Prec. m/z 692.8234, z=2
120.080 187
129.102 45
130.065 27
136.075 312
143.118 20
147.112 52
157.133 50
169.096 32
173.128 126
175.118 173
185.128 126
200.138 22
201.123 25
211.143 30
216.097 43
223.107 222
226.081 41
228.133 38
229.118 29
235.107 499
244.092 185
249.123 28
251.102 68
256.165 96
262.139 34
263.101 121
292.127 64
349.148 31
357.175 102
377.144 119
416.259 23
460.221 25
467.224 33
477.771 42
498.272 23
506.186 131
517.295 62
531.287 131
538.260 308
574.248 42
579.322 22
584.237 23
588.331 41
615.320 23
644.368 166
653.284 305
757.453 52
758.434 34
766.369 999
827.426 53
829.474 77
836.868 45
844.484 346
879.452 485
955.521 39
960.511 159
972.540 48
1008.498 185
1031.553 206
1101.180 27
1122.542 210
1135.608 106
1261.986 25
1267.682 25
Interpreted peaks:
mz,ion
175.118,y1
467.224,y3
538.260,y4
653.284,y5
766.369,y6
879.452,y7
1008.498,y8
1122.542,y9
263.101,b2
377.144,b3
506.186,b4
235.107,a2
349.148,a3
201.123,int LD-CO
216.097,int NE-CO
226.081,int NE-H2O
229.118,int LD
244.092,int NE
357.175,int NEI
120.080,immonium F
136.075,immonium Y
Hits:
1) DFNEILDAYER: very high
PTMs: none
Monoisotopic mass: 1383.6307 Da
Error: +1.1 ppm
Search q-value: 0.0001
Precursor neutral mass: 1383.632 Da
Order not fixed by the main ion series: D1-F2, Y9-E10

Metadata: Sample origin: Arabidopsis thaliana. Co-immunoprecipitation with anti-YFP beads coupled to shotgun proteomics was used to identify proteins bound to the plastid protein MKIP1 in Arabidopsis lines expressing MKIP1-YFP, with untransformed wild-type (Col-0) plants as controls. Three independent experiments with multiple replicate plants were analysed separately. Sample details: strain: Col-0; extract: anti-YFP co-immunoprecipitate. The proteins were cleaved with trypsin. MS instrument: Q Exactive. Charge deconvolution was applied to those fragments whose charge was readable.